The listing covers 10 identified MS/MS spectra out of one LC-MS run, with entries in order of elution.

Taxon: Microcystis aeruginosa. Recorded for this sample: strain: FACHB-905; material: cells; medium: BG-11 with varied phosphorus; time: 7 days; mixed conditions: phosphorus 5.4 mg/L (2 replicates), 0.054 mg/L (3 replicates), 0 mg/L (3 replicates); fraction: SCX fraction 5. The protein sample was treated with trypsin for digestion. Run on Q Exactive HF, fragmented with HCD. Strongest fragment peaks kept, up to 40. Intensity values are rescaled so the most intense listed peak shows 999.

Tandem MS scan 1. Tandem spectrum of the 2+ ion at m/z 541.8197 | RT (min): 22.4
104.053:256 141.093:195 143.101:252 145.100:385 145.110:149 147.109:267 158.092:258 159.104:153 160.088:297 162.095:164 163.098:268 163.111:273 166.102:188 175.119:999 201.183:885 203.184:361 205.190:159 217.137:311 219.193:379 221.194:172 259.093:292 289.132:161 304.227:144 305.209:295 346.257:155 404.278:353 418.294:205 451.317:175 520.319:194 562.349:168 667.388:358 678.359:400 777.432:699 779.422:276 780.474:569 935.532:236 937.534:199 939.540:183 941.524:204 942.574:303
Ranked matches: {"(itraq8)-VASLTMR at M+1": "90%"}
PTMs: an iTRAQ 8-plex tag on the N-terminus
Formula: C39[13C]7H84N13[15N]O13S
Theoretical neutral mass: 1080.6268 Da
Matched peaks:
104.05: imm(M)
158.09: y1-17
175.12: y1
289.13: y2-17
404.28: b1
562.35: b3
678.36: y6

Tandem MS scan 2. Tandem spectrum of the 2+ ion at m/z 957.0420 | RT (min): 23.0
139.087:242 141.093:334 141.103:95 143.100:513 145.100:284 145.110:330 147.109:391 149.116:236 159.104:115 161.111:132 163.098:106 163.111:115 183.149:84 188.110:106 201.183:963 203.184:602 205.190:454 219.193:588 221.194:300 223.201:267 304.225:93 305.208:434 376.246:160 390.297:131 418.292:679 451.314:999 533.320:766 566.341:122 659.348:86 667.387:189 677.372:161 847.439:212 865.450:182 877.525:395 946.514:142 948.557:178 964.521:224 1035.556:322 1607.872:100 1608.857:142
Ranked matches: {"(itraq8)-IDGSSTVAPITDK(itraq8) at M+1": "99%"}
PTMs: an iTRAQ 8-plex tag on the N-terminus and an iTRAQ 8-plex tag on K13
Formula: C69[13C]14H142N20[15N]2O28
Theoretical neutral mass: 1911.0774 Da
Matched peaks:
305.21: whole tag
390.30: a1
418.29: b1
451.31: y1
533.32: b2
566.34: y2
667.39: y3
677.37: b4
847.44: b6-18
865.45: b6
877.53: y5
946.51: b7-18
948.56: y6
964.52: b7
1035.56: b8

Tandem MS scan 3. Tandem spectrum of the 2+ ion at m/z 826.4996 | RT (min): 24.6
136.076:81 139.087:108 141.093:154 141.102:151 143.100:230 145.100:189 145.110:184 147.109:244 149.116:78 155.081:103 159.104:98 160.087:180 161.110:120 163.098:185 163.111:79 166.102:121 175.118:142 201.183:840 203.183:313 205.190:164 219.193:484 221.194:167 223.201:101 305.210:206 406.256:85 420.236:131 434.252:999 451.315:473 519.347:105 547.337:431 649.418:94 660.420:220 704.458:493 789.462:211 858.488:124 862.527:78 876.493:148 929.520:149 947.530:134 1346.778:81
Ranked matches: {"(itraq8)-EILQ(deam)SAPGVK(itraq8) at M+1": "90%"}
PTMs: an iTRAQ 8-plex tag on the N-terminus, deamidation on Q4 and an iTRAQ 8-plex tag on K10
Formula: C60[13C]14H127N17[15N]2O22
Theoretical neutral mass: 1649.9813 Da
Matched peaks:
155.08: internal-PG
305.21: whole tag
406.26: a1
434.25: b1
451.32: y1
519.35: a2
547.34: b2
660.42: b3
704.46: y4
789.46: b4
858.49: b5-18
862.53: y6
876.49: b5
929.52: b6-18
947.53: b6

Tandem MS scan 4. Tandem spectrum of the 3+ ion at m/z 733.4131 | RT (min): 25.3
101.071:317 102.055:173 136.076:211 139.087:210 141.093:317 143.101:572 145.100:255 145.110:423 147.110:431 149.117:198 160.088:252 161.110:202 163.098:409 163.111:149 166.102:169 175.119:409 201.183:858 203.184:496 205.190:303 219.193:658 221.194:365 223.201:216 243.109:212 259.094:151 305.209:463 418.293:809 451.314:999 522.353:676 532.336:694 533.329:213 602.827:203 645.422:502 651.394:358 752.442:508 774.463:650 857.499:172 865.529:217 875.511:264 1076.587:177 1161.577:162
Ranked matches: {"(itraq8)-LNLETSNQQLTEAK(itraq8) at M+1": "99%"}
PTMs: an iTRAQ 8-plex tag on the N-terminus and an iTRAQ 8-plex tag on K14
Formula: C80[13C]14H161N25[15N]2O32
Theoretical neutral mass: 2196.2211 Da
Matched peaks:
101.07: imm(Q)
102.06: imm(E)
243.11: internal-NQ
305.21: whole tag
418.29: b1
451.31: y1
522.35: y2
532.34: b2
645.42: b3
651.39: y3
752.44: y4
774.46: b4
857.50: b5-18
865.53: y5
875.51: b5
1076.59: b7

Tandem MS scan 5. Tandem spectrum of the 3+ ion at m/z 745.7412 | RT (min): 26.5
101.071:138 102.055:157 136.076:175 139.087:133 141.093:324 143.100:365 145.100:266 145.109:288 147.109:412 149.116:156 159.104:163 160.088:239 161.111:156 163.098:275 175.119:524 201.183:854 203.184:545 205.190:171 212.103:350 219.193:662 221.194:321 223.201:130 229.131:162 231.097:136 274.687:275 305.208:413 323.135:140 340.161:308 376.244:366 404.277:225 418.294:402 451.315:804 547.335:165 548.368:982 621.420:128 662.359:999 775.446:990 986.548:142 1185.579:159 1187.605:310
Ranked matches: {"(itraq8)-LEDLPNQETEVNPK(itraq8) at M+1": "95%"}
PTMs: an iTRAQ 8-plex tag on the N-terminus and an iTRAQ 8-plex tag on K14
Formula: C83[13C]14H160N24[15N]2O33
Theoretical neutral mass: 2233.2052 Da
Matched peaks:
101.07: imm(Q)
102.06: imm(E)
274.69: y2^2
305.21: whole tag
340.16: internal-PNQ
418.29: b1
451.32: y1
547.34: b2
548.37: y2
662.36: b3
775.45: b4
986.55: b6

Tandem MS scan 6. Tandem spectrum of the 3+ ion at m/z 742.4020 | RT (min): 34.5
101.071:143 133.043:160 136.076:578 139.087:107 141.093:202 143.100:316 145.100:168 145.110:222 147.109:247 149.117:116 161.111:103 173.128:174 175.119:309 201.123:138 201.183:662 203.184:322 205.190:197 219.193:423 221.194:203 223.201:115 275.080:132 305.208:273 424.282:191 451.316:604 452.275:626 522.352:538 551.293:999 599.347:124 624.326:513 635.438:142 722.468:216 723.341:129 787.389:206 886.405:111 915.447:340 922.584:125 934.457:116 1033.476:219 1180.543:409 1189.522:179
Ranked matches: {"(itraq8)-FGDYQC(cam)NISLSLAK(itraq8) at M+1": "99%"}
PTMs: an iTRAQ 8-plex tag on the N-terminus, carbamidomethylation on C6 and an iTRAQ 8-plex tag on K14
Formula: C85[13C]14H158N24[15N]2O29S
Theoretical neutral mass: 2223.1819 Da
Matched peaks:
101.07: imm(Q)
133.04: imm(C(cam))
136.08: imm(Y)
305.21: whole tag
424.28: a1
451.32: y1
452.28: b1
522.35: y2
624.33: b3
635.44: y3
722.47: y4
787.39: b4
915.45: b5
922.58: y6
1189.52: b7

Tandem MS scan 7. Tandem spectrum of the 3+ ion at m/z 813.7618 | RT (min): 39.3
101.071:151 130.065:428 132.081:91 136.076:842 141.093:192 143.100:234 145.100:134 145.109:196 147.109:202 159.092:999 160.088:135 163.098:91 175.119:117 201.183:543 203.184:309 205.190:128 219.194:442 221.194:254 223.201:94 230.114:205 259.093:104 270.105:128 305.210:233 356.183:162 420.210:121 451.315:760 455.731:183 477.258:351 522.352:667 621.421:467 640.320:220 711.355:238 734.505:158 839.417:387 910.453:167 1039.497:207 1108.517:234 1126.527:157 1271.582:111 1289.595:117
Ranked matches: {"(itraq8)-GDYAQAESYWTQLVAK(itraq8) at M+1": "95%"}
PTMs: an iTRAQ 8-plex tag on the N-terminus and an iTRAQ 8-plex tag on K16
Formula: C97[13C]14H168N26[15N]2O33
Theoretical neutral mass: 2437.2739 Da
Matched peaks:
101.07: imm(Q)
136.08: imm(Y)
159.09: imm(W)
230.11: internal-TQ
305.21: whole tag
451.32: y1
477.26: b2
522.35: y2
621.42: y3
640.32: b3
711.36: b4
734.51: y4
839.42: b5
910.45: b6
1039.50: b7
1108.52: b8-18
1126.53: b8
1271.58: b9-18
1289.60: b9

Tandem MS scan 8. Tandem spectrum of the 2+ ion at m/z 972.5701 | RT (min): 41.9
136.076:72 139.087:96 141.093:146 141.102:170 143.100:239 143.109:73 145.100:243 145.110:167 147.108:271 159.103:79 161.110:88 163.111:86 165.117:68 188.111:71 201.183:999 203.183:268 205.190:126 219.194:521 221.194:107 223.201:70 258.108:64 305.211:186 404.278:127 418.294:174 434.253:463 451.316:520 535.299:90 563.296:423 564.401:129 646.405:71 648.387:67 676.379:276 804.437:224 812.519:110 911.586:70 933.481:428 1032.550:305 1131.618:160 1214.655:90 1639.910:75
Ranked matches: {"(itraq8)-EELQEVVTFLK(itraq8) at M+1": "99%"}
PTMs: an iTRAQ 8-plex tag on the N-terminus and an iTRAQ 8-plex tag on K11
Formula: C75[13C]14H147N19[15N]2O26
Theoretical neutral mass: 1942.1237 Da
Matched peaks:
258.11: internal-QE
305.21: whole tag
434.25: b1
451.32: y1
535.30: a2
563.30: b2
564.40: y2
648.39: a3
676.38: b3
804.44: b4
812.52: y4
911.59: y5
933.48: b5
1032.55: b6
1131.62: b7
1214.66: b8-18

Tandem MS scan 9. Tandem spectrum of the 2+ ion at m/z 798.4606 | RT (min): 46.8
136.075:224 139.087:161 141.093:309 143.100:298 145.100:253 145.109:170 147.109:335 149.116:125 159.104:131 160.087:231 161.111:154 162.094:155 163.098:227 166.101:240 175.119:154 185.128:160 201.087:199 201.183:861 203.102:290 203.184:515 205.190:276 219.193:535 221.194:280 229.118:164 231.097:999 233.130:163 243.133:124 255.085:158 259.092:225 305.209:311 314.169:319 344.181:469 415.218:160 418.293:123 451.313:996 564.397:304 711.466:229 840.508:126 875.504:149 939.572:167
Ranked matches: {"TELAEIVEFLK(itraq8)": "99%"}
PTMs: an iTRAQ 8-plex tag on K11
Formula: C67[13C]7H122N15[15N]O22
Theoretical neutral mass: 1594.9125 Da
Matched peaks:
203.10: a2
231.10: b2
305.21: whole tag
314.17: internal-ELA
344.18: b3
415.22: b4
451.31: y1
564.40: y2
711.47: y3
840.51: y4
939.57: y5

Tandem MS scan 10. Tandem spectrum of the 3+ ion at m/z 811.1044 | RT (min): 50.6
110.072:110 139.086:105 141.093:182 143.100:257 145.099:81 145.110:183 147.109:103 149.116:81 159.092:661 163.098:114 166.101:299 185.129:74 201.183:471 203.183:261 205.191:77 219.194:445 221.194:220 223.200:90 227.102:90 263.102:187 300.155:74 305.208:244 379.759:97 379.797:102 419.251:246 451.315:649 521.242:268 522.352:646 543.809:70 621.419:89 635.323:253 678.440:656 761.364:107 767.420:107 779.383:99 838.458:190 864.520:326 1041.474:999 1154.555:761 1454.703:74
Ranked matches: {"(itraq8)-NTDGSFDLIADLWGVAK(itraq8) at M+1": "99%"}
PTMs: an iTRAQ 8-plex tag on the N-terminus and an iTRAQ 8-plex tag on K17
Formula: C96[13C]14H172N26[15N]2O33
Theoretical neutral mass: 2429.3052 Da
Matched peaks:
159.09: imm(W)
185.13: internal-IA
263.10: internal-FD
300.16: internal-IAD
305.21: whole tag
419.25: b1
451.32: y1
522.35: y2
621.42: y3
635.32: b3
678.44: y4
761.36: b5-18
779.38: b5
864.52: y5
1041.47: b7
1154.56: b8